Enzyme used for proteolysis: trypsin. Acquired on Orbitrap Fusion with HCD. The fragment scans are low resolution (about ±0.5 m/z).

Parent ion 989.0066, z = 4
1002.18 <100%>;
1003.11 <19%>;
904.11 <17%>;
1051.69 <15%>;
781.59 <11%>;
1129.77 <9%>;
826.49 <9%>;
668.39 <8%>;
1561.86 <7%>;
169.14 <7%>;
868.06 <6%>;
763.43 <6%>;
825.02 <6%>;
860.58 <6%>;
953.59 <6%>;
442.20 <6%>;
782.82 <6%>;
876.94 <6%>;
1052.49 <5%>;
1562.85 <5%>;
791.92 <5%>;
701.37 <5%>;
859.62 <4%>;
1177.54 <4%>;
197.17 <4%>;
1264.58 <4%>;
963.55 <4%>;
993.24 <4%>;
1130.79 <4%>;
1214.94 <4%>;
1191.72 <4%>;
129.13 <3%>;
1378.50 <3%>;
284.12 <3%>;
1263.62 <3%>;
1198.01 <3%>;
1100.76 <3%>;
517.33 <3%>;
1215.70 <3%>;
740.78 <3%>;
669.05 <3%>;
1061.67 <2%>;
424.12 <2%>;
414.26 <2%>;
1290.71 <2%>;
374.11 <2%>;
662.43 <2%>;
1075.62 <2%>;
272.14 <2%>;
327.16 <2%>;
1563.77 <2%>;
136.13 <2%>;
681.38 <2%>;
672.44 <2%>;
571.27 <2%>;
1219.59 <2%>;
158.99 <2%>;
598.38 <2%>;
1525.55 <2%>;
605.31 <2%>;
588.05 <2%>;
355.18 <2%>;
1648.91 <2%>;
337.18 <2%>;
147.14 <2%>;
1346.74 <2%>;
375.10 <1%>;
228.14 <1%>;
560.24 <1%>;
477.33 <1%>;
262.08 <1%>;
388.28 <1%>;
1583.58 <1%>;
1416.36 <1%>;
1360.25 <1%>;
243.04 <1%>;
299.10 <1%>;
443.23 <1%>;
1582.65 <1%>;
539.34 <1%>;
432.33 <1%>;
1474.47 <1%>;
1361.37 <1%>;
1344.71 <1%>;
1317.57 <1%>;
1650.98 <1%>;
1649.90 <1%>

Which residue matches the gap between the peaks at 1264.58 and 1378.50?
Between the peaks lies a gap of 113.92, matching asparagine (N), for which the residue mass is 114.04.

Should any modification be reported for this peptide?
Nope.

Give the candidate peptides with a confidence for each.
GTGFNQNNGTGSENFGLGVVPVSASPSSVEVHPVLEKLK (0.99)

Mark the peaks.
129.13 -> y1-H2O; 517.33 -> y4; 668.39 -> y19 3+; 781.59 -> y14 2+; 825.02 -> y15 2+; 826.49 -> y7; 860.58 -> y16 2+; 904.11 -> y17 2+; 953.59 -> y18 2+; 963.55 -> y8; 993.24 -> y19-H2O 2+; 1002.18 -> y19 2+; 1051.69 -> y20 2+; 1129.77 -> y22 2+; 1191.72 -> y10; 1214.94 -> y24 2+; 1264.58 -> b13; 1290.71 -> y11; 1378.50 -> b14; 1561.86 -> y14; 1562.85 -> y14 M+1